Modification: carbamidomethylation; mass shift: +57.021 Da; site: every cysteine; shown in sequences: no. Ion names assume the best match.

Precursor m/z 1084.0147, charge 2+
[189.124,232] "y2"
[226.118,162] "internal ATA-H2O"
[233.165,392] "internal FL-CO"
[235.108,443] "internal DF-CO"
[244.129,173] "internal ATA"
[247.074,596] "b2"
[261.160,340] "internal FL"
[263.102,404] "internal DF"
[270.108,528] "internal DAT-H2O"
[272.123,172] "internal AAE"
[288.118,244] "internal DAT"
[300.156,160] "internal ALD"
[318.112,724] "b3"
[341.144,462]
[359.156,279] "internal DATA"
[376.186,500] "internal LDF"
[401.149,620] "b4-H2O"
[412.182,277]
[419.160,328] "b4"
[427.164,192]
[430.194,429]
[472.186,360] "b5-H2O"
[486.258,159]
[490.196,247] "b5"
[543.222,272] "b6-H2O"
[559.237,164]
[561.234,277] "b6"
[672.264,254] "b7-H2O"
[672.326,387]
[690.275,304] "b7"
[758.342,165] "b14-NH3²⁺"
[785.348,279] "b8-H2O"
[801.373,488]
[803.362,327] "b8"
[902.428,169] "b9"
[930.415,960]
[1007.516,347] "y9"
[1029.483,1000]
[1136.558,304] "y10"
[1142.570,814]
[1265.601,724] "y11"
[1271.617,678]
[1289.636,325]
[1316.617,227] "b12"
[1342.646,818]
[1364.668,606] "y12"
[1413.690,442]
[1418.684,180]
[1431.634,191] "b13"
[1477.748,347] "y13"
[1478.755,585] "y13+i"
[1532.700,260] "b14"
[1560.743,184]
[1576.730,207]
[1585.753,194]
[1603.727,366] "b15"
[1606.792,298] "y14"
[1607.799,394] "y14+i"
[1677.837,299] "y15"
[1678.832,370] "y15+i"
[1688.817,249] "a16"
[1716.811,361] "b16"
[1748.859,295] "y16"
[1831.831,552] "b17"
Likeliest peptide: MDATAAELVEERDTALDFLG [0.99]
Modifications: none
Chemical formula: C92H147N23O35S
Precursor mass error: -0.1 ppm
Species: Sparus aurata
Neutral mass: 2166.015 Da
Order not fixed by the main ion series: M1-D2, L19-G20

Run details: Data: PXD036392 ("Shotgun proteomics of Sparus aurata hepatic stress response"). Sample species: Sparus aurata. Sample conditions: material: liver; trial: overcrowding; time: 54 days. Proteolysis: trypsin. The spectra were recorded on Q Exactive.